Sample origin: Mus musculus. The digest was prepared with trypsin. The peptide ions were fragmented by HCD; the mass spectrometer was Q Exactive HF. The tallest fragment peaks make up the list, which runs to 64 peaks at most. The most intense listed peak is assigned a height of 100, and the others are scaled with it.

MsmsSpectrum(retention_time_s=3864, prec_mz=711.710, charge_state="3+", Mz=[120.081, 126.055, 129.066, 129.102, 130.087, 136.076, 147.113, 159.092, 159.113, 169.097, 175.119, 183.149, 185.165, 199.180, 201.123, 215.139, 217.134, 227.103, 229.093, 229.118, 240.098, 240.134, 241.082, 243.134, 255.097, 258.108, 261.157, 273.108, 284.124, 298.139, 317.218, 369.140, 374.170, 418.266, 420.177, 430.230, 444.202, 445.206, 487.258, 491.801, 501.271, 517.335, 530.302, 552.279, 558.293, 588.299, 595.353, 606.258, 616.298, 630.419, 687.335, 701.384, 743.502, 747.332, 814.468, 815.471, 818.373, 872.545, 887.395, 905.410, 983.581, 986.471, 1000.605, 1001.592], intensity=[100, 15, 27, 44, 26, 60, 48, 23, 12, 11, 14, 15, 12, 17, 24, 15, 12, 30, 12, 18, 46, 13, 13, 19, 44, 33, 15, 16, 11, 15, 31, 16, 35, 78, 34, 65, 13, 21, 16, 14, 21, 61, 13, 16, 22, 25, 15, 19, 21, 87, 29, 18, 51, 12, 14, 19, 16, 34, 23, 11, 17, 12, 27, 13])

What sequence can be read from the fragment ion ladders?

The neutral mass is 2132.108 Da for the 3+ precursor at m/z 711.710.

y ladder, read from the C-terminal end, beginning with water plus a proton (19.018):
y1 147.113: +128.095 = K
y3 317.218: +170.105 = a gap consistent with A + V, or G + L/I
y4 418.266: +101.048 = T
y5 517.335: +99.069 = V
y6 630.419: +113.084 = L/I
y7 743.502: +113.083 = L/I
y8 872.545: +129.043 = E
y9 1000.605: +128.060 = Q
Remaining mass between the last y ion and MH+: 1132.51 = residues not identified by this step

b ladder, starting at 1.007 for a proton, read from the N-terminus:
b2 169.097: +168.090 = a gap consistent with A + P
b3 298.139: +129.042 = E
b4 445.206: +147.067 = F
b5 558.293: +113.087 = L/I
b6 687.335: +129.042 = E
b7 818.373: +131.038 = M
b8 905.410: +87.037 = S

Joining the ladders at b 905.410 and y 1000.605: 228.11 = a gap consistent with D + L/I, or E + V, or M + P

So far the sequence reads {168.090}EFLEMS{228.11}QELLVT{170.105}K, with masses in place of the unread parts. Read L as L or I.

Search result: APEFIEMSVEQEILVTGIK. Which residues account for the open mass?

168.090 = AP (calculated 168.090)
228.11 = VE (calculated 228.111)
170.105 = GI (calculated 170.106)
The peptide's calculated mass is 2132.108 Da.

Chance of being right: 0.99
What each peak is: 120.081: F immonium, 630.419: y6, 418.266: y4, 517.335: y5, 743.502: y7, 147.113: y1, 240.098: EQ-H2O internal, 129.102: y1-H2O, 374.170: PEF internal, 872.545: y8, 258.108: EQ internal, 317.218: y3, 227.103: PE internal, 687.335: b6, 1000.605: y9, 130.087: y1-NH3, 201.123: y4-NH3++, 887.395: b8-H2O, 558.293: b5, 445.206: b4, 616.298: PEFIE internal, 243.134: IE internal, 229.118: VE internal, 983.581: y9-NH3, 487.258: PEFI internal, 818.373: b7, 215.139: IE-CO internal, 298.139: b3, 491.801: y9-H2O++, 986.471: b9-H2O, 159.113: y3++, 905.410: b8, 169.097: b2